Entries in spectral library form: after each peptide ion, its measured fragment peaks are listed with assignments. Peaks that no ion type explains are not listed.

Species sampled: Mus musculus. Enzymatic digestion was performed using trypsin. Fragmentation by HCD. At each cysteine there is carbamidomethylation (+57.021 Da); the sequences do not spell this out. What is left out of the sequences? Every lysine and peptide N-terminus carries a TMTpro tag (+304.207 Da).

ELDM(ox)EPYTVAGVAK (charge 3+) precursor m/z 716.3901
136.0756/9 [Imm-Y]
173.1285/3 [internal-TV-CO]
201.1234/3 [internal-TV]
228.1342/3 [internal-VAG]
233.1285/15 [internal-PY-CO]
261.1236/6 [internal-PY]
305.2137/5 [intact tag]
344.1603/45 [internal-PYT-H2O]
362.1711/8 [internal-PYT]
434.2575/5 [b1]
451.3203/39 [y1]
522.3572/55 [y2]
547.3427/4 [b2]
621.4257/11 [y3]
662.3680/15 [b3]
678.4517/35 [y4]
749.4844/32 [y5]
809.4029/12 [b4]
848.5516/5 [y6]
874.4477/13 [b5-CH4SO]
910.4503/6 [a5]
920.4358/4 [b5-H2O]
938.4457/100 [b5]
949.5980/4 [y7]
1198.5620/8 [b7]
1281.6013/12 [b8-H2O]
1299.6106/3 [b8]
Certainty: 0.99

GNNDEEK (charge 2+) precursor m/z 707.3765
305.2140/21 [intact tag]
362.2351/11 [b1]
451.3199/100 [y1]
476.2792/12 [b2]
580.3625/20 [y2]
590.3204/10 [b3]
691.3940/10 [y3-H2O]
698.3708/32 [precursor-H2O++]
698.8635/56 [precursor-NH3++]
705.3484/73 [b4]
709.4048/64 [y3]
824.4303/12 [y4]
834.3909/31 [b5]
935.4362/8 [a6]
938.4756/12 [y5]
963.4333/46 [b6]
1052.5149/15 [y6]
Certainty: 0.99